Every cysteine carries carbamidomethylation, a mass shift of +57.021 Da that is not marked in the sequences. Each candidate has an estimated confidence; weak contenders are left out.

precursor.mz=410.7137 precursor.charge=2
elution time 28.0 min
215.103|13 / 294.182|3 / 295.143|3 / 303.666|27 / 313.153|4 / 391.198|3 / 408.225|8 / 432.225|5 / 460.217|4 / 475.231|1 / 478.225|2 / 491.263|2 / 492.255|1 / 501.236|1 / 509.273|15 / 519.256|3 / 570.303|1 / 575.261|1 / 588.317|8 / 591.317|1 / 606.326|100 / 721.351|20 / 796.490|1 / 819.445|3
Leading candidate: VDPTNFK
ID confidence: 0.99
Mods: none; Error: +0.2 ppm; Bonds covered: 5 of 6; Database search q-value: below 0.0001; Observed mass: 819.413 Da; Order not shown by the fragments: F6-K7
Ion assignments:
215.10  b_2
294.18  y_2
303.67  y_5++
313.15  internal-PTN
391.20  y_3-NH3
408.23  y_3
460.22  internal-PTNF
491.26  y_4-H2O
509.27  y_4
588.32  y_5-H2O
606.33  y_5
721.35  y_6

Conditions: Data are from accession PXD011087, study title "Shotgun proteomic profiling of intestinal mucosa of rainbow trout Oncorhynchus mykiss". The sample is from Oncorhynchus mykiss. Conditions of this sample: material: posterior intestinal mucosa; treatment: Yersinia ruckeri biotype 2 (A7959-11) bath exposure; time: 3 days post exposure; extract: FASP tryptic digest. Protease used: trypsin. Acquisition was done on TripleTOF 5600.